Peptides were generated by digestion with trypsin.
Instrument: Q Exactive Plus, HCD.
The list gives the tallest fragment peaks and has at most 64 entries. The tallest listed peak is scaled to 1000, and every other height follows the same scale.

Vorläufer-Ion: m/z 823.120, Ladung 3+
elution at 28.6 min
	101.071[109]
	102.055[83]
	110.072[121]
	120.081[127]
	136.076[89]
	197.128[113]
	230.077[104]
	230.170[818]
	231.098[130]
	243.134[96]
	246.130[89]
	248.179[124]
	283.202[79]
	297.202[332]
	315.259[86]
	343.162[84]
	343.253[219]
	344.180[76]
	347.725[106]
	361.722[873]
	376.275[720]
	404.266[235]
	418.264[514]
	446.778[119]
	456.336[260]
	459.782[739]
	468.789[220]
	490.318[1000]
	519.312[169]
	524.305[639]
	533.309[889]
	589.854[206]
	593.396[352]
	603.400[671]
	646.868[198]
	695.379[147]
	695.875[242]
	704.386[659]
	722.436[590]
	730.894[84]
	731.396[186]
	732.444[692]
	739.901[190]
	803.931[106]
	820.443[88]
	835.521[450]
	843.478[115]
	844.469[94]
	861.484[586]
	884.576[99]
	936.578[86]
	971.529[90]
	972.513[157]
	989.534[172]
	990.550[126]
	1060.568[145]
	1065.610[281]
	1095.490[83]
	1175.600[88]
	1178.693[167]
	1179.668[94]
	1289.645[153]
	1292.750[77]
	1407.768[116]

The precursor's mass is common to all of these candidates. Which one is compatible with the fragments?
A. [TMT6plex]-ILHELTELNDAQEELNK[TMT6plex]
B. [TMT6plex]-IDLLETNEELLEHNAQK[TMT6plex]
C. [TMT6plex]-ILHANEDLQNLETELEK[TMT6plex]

[TMT6plex]-ILHELTELNDAQEELNK[TMT6plex], candidate A. The number of matched b and y ions is 29 for A, 2 for B and 5 for C.

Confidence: confident
Peak annotations:
mz,ion
376.275,y_1 +K[TMT6plex]
490.318,y_2 +N
603.400,y_3 +L
732.444,y_4 +E
861.484,y_5 +E
989.534,y_6 +Q
1060.568,y_7 +A
1175.600,y_8 +D
1289.645,y_9 +N
343.253,b_1 +[TMT6plex]-I
456.336,b_2 +L
593.396,b_3 +H
297.202,b_3²⁺
722.436,b_4 +E
361.722,b_4²⁺
835.521,b_5 +L
418.264,b_5²⁺
936.578,b_6 +T
468.789,b_6²⁺
1065.610,b_7 +E
533.309,b_7²⁺
1178.693,b_8 +L
589.854,b_8²⁺
1292.750,b_9 +N
646.868,b_9²⁺
1407.768,b_10 +D
704.386,b_10²⁺
739.901,b_11²⁺ +A
803.931,b_12²⁺ +Q
843.478,y_5-H2O
844.469,y_5-NH3
971.529,y_6-H2O
972.513,y_6-NH3
459.782,b_6-H2O²⁺
524.305,b_7-H2O²⁺
695.379,b_10-H2O²⁺
695.875,b_10-NH3²⁺
730.894,b_11-H2O²⁺
731.396,b_11-NH3²⁺
315.259,a_1
230.077,internal ND
231.098,internal TE
243.134,internal EL
343.162,internal LND
344.180,internal ELT
101.071,immonium Q
102.055,immonium E
110.072,immonium H
230.170,whole tag